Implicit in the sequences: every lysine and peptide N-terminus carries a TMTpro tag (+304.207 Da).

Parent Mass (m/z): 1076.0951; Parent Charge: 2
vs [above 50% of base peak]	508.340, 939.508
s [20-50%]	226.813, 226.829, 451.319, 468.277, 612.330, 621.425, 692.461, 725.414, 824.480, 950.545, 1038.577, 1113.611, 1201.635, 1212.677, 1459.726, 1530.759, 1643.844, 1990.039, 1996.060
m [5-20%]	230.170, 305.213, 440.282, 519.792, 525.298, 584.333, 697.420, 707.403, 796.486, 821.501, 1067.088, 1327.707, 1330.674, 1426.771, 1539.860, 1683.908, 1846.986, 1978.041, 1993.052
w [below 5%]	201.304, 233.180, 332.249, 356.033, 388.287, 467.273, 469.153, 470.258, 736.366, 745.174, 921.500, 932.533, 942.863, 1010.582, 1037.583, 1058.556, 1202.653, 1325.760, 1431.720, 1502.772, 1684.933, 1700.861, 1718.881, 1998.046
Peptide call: YGSLVDVYEEAIGK (confident)
Monoisotopic mass: 2150.1756 Da
Bonds covered: 13 of 13
Protein match: Long-chain-fatty-acid--CoA ligase (fadD, Q6MM42)
Taxon: Bdellovibrio bacteriovorus
Neutral mass: 2150.176 Da
Order taken from the database: none
Peaks accounted for: {"305.213": "intact tag", "440.282": "a1", "451.319": "y1", "468.277": "b1", "508.340": "y2", "525.298": "b2", "584.333": "a3", "612.330": "b3", "621.425": "y3", "692.461": "y4", "697.420": "a4", "707.403": "b4-H2O", "725.414": "b4", "796.486": "a5", "821.501": "y5", "824.480": "b5", "921.500": "b6-H2O", "932.533": "y6-H2O", "939.508": "b6", "950.545": "y6", "1010.582": "a7", "1038.577": "b7", "1067.088": "parent-H2O 2+", "1113.611": "y7", "1201.635": "b8", "1212.677": "y8", "1327.707": "y9", "1330.674": "b9", "1426.771": "y10", "1431.720": "a10", "1459.726": "b10", "1502.772": "a11", "1530.759": "b11", "1539.860": "y11", "1643.844": "b12", "1683.908": "y13", "1700.861": "b13"}

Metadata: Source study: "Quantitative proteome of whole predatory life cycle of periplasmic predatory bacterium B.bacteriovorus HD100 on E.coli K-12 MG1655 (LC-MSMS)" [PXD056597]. Taxonomy: Bdellovibrio bacteriovorus HD100. Experimental condition: strain: HD100 and K-12 MG1655; material: cell pellet; genotype: wild type; medium: Ca/HEPES buffer. Proteolysis was carried out with trypsin. What were the spectra measured on? Orbitrap Fusion Lumos.